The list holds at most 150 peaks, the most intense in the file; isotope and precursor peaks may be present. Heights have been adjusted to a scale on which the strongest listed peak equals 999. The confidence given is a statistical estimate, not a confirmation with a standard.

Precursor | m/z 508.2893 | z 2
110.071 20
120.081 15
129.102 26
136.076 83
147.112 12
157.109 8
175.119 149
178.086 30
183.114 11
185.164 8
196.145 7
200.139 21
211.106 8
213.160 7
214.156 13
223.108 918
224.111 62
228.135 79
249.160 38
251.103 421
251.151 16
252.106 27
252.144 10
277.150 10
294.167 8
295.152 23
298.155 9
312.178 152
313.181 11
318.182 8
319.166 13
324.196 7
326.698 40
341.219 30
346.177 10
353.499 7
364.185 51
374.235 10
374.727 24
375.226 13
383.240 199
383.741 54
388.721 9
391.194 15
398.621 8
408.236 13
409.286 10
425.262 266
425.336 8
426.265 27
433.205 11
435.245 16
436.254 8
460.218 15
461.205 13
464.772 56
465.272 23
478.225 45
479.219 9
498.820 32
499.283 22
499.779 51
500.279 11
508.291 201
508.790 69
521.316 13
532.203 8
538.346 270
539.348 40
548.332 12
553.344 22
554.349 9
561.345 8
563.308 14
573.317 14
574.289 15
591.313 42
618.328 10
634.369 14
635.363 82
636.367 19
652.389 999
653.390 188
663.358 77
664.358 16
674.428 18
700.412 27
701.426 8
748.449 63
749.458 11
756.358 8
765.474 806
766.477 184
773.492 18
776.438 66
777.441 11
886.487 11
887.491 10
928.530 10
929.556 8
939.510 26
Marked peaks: 175.119 is y1 | 312.178 is y2 | 425.262 is y3 | 538.346 is y4 | 652.389 is y5 | 326.698 is y5²⁺ | 765.474 is y6 | 383.240 is y6²⁺ | 928.530 is y7 | 464.772 is y7²⁺ | 251.103 is b2 | 364.185 is b3 | 478.225 is b4 | 591.313 is b5 | 157.109 is y1-H2O | 294.167 is y2-H2O | 295.152 is y2-NH3 | 408.236 is y3-NH3 | 521.316 is y4-NH3 | 635.363 is y5-NH3 | 318.182 is y5-NH3²⁺ | 748.449 is y6-NH3 | 374.727 is y6-NH3²⁺ | 346.177 is b3-H2O | 460.218 is b4-H2O | 461.205 is b4-NH3 | 574.289 is b5-NH3 | 223.108 is a2 | 499.283 is p-H2O²⁺ | 499.779 is p-NH3²⁺ | 508.291 is p²⁺ | 200.139 is IN-CO internal | 228.135 is IN internal | 251.151 is LH internal | 341.219 is INL internal | 110.071 is imm(H) | 136.076 is imm(Y) | 224.111 is a2 M+1 | 252.106 is b2 M+1 | 313.181 is y2 M+1 | 375.226 is y6-NH3²⁺ M+1 | 383.741 is y6²⁺ M+1 | 426.265 is y3 M+1 | 465.272 is y7²⁺ M+1 | 500.279 is p-NH3²⁺ M+1 | 508.790 is p²⁺ M+1 | 539.348 is y4 M+1 | 636.367 is y5-NH3 M+1 | 653.390 is y5 M+1 | 749.458 is y6-NH3 M+1 | 766.477 is y6 M+1
Match: SYINLLHR [50%]; SYLNILHR [50%]
Precursor neutral mass: 1014.564 Da

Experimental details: Species listed for the study: Cellulophaga lytica and Pseudosulfitobacter pseudonitzschiae. Sample details: material: cells from agar colonies; medium: RMAR agar (1.2% agar). The protein sample was treated with trypsin for digestion. Fragment spectra were generated by HCD and measured on Orbitrap Exploris 480.